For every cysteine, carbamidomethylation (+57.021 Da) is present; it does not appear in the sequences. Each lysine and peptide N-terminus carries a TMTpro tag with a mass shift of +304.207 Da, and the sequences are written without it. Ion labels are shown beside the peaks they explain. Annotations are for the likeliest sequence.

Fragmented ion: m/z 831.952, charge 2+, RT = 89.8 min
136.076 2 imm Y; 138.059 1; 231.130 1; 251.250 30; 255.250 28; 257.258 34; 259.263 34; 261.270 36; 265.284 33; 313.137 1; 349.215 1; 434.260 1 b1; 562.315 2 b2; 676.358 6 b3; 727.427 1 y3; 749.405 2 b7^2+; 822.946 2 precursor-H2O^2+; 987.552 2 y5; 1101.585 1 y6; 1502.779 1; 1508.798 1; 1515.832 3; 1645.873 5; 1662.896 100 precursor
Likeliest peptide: EQNPYEKF
Probability correct: 0.90
Runners-up: nothing close
PTMs: only the fixed ones | Chemical formula: C64[13C]14H117N13[15N]4O22 | Share of listed intensity explained: 36% | Bond coverage: 5 of 7 | Species: Cricetulus griseus | Measured neutral mass: 1661.889 Da | Stretches of unproven order: P4-Y5, E6-K7

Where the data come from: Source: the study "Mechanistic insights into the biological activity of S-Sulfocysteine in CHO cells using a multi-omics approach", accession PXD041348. Taxon: Cricetulus griseus. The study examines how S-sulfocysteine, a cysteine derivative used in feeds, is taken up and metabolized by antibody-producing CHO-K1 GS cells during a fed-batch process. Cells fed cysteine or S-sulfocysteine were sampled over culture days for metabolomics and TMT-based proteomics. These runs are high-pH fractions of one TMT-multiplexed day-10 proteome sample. Experimental condition: run type: fraction series; strain: CHO-K1 GS; material: cells; extract: tryptic peptides, high pH reversed-phase fraction; fraction: fraction 2. The digesting enzyme was trypsin. Measurements were performed with timsTOF Pro as the instrument.